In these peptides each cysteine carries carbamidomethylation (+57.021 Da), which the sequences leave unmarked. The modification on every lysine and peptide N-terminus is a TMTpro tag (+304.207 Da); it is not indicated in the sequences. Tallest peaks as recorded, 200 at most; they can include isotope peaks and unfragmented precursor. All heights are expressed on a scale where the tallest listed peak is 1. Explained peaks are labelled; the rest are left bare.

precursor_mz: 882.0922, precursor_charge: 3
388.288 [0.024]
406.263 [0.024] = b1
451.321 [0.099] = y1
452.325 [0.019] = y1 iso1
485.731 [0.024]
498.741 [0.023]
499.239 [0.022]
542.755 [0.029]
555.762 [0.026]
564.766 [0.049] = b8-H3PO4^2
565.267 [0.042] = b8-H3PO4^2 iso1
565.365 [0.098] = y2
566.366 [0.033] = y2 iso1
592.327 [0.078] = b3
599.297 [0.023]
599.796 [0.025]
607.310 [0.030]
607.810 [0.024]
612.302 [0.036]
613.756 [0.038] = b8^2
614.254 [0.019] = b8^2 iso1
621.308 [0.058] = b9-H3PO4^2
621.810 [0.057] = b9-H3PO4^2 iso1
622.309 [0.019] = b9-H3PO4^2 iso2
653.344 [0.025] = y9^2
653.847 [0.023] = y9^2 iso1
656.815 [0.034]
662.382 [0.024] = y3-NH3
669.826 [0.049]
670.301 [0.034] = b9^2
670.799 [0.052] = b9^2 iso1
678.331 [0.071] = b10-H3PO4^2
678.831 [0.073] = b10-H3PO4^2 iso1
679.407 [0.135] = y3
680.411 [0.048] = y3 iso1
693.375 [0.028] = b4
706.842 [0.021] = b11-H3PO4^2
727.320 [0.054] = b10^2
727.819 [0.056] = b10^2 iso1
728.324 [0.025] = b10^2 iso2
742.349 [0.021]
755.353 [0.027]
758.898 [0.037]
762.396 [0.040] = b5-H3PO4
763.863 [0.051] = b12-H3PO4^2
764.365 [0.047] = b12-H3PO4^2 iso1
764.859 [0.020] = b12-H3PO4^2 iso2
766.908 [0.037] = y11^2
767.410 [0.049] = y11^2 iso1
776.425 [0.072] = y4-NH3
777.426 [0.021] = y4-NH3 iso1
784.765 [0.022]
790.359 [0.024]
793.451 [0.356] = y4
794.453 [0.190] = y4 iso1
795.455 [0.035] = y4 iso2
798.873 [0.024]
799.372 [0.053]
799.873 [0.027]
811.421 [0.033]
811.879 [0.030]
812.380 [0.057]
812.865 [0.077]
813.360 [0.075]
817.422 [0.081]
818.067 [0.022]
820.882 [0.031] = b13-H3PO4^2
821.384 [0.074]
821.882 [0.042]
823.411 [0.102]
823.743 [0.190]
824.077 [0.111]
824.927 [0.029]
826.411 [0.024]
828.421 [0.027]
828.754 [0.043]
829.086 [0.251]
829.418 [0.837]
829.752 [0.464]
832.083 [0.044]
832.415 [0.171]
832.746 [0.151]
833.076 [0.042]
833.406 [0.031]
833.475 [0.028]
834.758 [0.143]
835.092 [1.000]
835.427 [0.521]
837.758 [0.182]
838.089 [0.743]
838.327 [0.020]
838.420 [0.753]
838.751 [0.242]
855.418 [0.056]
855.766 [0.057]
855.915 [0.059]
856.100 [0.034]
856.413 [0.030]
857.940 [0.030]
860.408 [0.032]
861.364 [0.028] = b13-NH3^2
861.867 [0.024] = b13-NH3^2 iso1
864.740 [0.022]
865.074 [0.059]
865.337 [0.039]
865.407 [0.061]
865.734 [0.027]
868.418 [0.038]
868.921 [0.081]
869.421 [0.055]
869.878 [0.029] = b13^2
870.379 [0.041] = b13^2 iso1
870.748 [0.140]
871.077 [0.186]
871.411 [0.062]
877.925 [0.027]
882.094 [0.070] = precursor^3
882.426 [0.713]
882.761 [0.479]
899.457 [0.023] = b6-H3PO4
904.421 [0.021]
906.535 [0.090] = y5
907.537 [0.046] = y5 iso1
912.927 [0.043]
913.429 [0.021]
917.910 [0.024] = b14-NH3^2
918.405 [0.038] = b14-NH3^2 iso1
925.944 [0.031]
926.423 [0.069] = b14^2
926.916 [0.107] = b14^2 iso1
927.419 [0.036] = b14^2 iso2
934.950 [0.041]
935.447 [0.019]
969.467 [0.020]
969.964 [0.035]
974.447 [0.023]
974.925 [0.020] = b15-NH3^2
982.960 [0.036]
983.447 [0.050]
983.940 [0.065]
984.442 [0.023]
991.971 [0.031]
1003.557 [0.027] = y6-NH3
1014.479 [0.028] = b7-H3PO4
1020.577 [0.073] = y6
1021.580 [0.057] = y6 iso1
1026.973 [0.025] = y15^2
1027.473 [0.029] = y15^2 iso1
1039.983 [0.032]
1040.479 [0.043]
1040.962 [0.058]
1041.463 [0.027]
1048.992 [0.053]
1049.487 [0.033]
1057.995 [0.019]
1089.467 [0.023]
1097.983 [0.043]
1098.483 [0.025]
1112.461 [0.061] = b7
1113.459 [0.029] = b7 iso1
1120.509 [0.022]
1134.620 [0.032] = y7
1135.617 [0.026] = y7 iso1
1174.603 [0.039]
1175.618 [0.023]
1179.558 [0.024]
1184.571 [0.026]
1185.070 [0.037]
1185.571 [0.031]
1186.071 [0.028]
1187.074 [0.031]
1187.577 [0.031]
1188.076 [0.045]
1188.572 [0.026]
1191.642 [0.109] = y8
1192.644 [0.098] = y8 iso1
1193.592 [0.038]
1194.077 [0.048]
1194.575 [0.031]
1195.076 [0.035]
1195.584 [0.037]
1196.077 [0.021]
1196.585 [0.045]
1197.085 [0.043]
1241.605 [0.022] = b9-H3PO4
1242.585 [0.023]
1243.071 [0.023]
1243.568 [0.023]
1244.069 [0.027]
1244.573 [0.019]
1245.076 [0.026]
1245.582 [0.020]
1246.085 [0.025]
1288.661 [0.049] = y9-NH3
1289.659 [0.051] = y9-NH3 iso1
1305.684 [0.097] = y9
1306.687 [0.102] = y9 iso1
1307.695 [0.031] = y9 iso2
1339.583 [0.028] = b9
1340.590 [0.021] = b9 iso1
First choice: TGETS(ph)HDNINGNNINNNK [probable]
Mods: phosphorylation on S5 | Molecular formula: C92[13C]14H173N30[15N]4O42P | Monoisotopic mass: 2643.2535 Da | Intensity explained: 26% | Backbone bonds with an ion: 14 of 17 | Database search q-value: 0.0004 | Protein match: mRNA-decapping enzyme subunit 1, putative (PF3D7_1032100, Q8IJ85) | Position in protein: 48-65 | Residues whose order the peaks leave open: G2-E3, S5-D7

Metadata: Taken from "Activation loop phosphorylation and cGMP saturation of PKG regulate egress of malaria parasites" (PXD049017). This sample is of Plasmodium falciparum 3D7 origin. Experimental condition: strain: 3D7; material: schizonts; treatment: compound 2 for 2 h then washout for 15 min; extract: phosphopeptides (SMOAC TiO2 and Fe-NTA), high pH reversed-phase fraction; tmt mix: PKG-GFP control, pkg T695A and pkg T695E lines (rapamycin treated), 3 biological x 2 technical replicates; fraction: 4. The sample was digested using trypsin. Mass spectrometer: Orbitrap Eclipse. Fragmentation method: CID.